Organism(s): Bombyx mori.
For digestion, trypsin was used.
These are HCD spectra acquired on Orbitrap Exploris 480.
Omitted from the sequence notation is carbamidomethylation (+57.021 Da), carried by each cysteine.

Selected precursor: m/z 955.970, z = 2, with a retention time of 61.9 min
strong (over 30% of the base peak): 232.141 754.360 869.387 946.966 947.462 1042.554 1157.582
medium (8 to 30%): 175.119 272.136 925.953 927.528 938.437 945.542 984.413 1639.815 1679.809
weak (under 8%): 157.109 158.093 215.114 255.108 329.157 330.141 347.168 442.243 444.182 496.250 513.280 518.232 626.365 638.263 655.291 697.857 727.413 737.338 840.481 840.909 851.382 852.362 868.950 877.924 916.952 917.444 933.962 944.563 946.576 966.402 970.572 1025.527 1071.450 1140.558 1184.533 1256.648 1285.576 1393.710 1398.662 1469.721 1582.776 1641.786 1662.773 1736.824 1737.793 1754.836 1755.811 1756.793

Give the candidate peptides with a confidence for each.
RDGLALTLSN(deam)DVHGNDGR (0.99)

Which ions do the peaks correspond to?
| m/z | ion |
|---|---|
| 175.119 | y1 |
| 232.141 | y2 |
| 347.168 | y3 |
| 518.232 | y5 |
| 655.291 | y6 |
| 754.360 | y7 |
| 869.387 | y8 |
| 984.413 | y9 |
| 1071.450 | y10 |
| 1184.533 | y11 |
| 1285.576 | y12 |
| 1398.662 | y13 |
| 1582.776 | y15 |
| 1639.815 | y16 |
| 1754.836 | y17 |
| 877.924 | y17(2+) |
| 272.136 | b2 |
| 329.157 | b3 |
| 442.243 | b4 |
| 513.280 | b5 |
| 626.365 | b6 |
| 727.413 | b7 |
| 927.528 | b9 |
| 1042.554 | b10 |
| 1157.582 | b11 |
| 1256.648 | b12 |
| 1393.710 | b13 |
| 1679.809 | b16 |
| 1736.824 | b17 |
| 157.109 | y1-18 |
| 158.093 | y1-17 |
| 215.114 | y2-17 |
| 330.141 | y3-17 |
| 444.182 | y4-17 |
| 638.263 | y6-17 |
| 737.338 | y7-17 |
| 851.382 | y8-18 |
| 852.362 | y8-17 |
| 966.402 | y9-18 |
| 1737.793 | y17-17 |
| 255.108 | b2-17 |
| 496.250 | b5-17 |
| 1025.527 | b10-17 |
| 1140.558 | b11-17 |
| 1662.773 | b16-17 |
| 946.966 | precursor-18(2+) |
| 947.462 | precursor-17(2+) |

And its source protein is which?
30K protein 2 (101735447, E5EVW2), residues 113 to 130; number of other genes with the same peptide: 1.

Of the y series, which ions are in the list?
y1, y2, y3, y5, y6, y7, y8, y9, y10, y11, y12, y13, y15, y16 and y17.